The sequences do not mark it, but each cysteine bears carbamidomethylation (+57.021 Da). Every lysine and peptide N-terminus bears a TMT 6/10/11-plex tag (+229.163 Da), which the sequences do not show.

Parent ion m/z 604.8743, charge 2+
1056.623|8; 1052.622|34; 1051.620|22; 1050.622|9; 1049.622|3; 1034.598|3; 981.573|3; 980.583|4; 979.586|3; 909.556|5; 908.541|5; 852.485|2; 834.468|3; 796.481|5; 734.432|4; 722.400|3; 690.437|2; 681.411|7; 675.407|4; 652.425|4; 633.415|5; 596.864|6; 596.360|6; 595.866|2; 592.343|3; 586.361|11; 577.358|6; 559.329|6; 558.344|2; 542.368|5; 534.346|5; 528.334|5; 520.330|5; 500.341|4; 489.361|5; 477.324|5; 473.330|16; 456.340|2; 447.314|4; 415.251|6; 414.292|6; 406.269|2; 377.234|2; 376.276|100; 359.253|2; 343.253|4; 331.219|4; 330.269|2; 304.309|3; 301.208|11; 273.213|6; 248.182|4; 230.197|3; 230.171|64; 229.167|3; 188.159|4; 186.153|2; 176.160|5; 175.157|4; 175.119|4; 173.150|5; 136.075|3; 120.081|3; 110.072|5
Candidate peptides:
- ANIFSAK, 0.98
Elemental formula: C50[13C]8H95N11[15N]2O14 | Monoisotopic mass: 1207.7331 Da | Precursor error: +0.8 ppm | Bond coverage: 6 of 6 | Protein's organism: Rattus norvegicus | Precursor neutral mass: 1207.734 Da | Order taken from the database: none
Ions assigned:
m/z 376.276: y(1)+
m/z 447.314: y(2)+
m/z 534.346: y(3)+
m/z 681.411: y(4)+
m/z 908.541: y(6)+
m/z 301.208: b(1)+
m/z 415.251: b(2)+
m/z 528.334: b(3)+
m/z 675.407: b(4)+
m/z 359.253: y(1)-NH3+
m/z 273.213: a(1)+
m/z 500.341: a(3)+
m/z 595.866: p-H2O++
m/z 596.360: p-NH3++
m/z 120.081: imm. F
m/z 230.171: whole tag
m/z 596.864: p-NH3++ M+1

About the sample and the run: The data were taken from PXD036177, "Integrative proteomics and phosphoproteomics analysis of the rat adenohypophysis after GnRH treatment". Taxonomy: Rattus norvegicus. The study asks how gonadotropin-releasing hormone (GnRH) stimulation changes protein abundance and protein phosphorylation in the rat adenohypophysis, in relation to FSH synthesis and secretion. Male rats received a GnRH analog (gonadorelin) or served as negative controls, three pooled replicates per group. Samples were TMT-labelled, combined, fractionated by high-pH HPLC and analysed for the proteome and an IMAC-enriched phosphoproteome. Conditions of this sample: material: adenohypophysis; multiplexed conditions: negative control and GnRH (gonadorelin) treated. The protease used was trypsin. Peptides were fragmented with HCD and the spectra were recorded on Q Exactive HF.